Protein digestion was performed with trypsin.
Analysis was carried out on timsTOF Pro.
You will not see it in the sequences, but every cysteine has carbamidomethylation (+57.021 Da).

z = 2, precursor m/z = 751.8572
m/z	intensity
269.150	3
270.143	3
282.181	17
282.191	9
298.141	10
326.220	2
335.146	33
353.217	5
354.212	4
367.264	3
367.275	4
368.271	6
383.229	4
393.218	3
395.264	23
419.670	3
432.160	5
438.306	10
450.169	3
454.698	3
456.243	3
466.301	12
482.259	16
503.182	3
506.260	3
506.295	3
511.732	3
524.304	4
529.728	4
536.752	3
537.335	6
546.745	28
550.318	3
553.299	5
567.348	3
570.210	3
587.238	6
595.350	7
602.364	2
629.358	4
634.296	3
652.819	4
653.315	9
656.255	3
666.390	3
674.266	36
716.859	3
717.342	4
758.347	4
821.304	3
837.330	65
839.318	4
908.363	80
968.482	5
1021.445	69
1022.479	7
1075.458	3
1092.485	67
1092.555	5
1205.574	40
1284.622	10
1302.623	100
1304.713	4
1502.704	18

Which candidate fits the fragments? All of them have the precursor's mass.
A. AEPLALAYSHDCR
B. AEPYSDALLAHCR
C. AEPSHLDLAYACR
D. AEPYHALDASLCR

Answer: A, AEPLALAYSHDCR. Matching the b and y ions to the spectrum gives 15 for A, 4 for B, 4 for C and 4 for D.

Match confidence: 99%
Fragment annotation: {"y11": 1302.623, "y7": 908.363, "y8": 1021.445, "y9": 1092.485, "y6": 837.330, "y10": 1205.574, "y5": 674.266, "y2": 335.146, "y9++": 546.745, "internal-PLAL": 395.264, "precursor": 1502.704, "internal-PLA": 282.181, "b5": 482.259, "internal-PLALA": 466.301, "y11-H2O": 1284.622, "b3": 298.141, "b6": 595.350, "y4": 587.238, "y3-H2O": 432.160, "b7": 666.390, "y9-NH3": 1075.458, "a3": 270.143, "y4-NH3": 570.210, "a6": 567.348, "y3": 450.169, "b4-H2O": 393.218, "y5-H2O": 656.255}